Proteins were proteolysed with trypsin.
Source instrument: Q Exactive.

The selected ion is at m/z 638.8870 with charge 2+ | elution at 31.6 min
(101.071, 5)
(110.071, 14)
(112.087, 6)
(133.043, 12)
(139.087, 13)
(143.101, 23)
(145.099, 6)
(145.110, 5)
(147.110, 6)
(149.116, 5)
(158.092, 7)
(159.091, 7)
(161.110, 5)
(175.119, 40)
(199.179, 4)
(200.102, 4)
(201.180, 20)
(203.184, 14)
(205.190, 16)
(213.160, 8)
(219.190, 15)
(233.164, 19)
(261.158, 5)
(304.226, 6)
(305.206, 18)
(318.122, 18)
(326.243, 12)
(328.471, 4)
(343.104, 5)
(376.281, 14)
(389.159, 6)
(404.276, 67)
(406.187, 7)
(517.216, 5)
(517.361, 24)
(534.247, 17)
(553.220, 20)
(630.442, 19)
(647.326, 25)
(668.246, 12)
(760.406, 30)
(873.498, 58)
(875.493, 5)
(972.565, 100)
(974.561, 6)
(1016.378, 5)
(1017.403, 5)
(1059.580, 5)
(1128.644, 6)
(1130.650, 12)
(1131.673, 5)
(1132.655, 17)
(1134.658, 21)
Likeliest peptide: (+304.21)-VILIQAC(+57.02)R
Reliability: 95%
Matched intensity: 45%; Residues the ladder does not order: A6-C7
Fragment assignments: 101.071: immonium Q, 112.087: immonium R-NH3, 133.043: immonium C(cam), 158.092: y1-NH3, 175.119: y1, 200.102: QA internal, 318.122: y2-NH3, 376.281: a1, 389.159: y3-NH3, 404.276: b1, 406.187: y3, 517.216: y4-NH3, 517.361: b2, 534.247: y4, 630.442: b3, 647.326: y5, 760.406: y6, 873.498: y7